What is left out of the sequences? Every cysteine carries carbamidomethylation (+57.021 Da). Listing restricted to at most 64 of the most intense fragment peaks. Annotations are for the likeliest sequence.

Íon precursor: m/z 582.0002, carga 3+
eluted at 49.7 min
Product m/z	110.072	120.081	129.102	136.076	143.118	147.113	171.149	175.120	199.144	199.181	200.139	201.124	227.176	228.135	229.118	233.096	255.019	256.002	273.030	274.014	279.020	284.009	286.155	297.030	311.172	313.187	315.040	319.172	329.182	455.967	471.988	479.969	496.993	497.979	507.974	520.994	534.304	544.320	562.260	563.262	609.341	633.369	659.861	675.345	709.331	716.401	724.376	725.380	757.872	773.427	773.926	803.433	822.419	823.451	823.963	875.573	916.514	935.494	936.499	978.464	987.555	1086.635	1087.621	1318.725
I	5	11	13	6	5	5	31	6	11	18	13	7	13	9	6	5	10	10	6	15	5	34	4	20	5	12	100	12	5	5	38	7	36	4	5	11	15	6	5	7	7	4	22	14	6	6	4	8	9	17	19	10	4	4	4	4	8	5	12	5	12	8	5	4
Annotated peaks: 171.149 [a2]; 175.120 [y1]; 199.144 [b2]; 311.172 [internal NIT-18]; 313.187 [b3]; 319.172 [y3]; 329.182 [internal NIT]; 562.260 [y5]; 609.341 [y11^2]; 659.861 [y12^2]; 675.345 [y6]; 716.401 [y13^2]; 773.427 [y14^2]; 773.926 [y14^2 isotope]; 803.433 [y7]; 916.514 [y8]; 987.555 [y9]; 1086.635 [y10]; 1318.725 [y12]
Ranking: {"VVNITMVALKLQDSGR": "99%"}
Calculated monoisotopic mass: 1742.9713 Da
Error: +4.3 ppm
Bond coverage: 12 of 15
Order not fixed by the main ion series: Q12-D13, S14-G15

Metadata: The biological source of the sample is Homo sapiens. The proteins had been digested by trypsin. The data were collected using HCD fragmentation.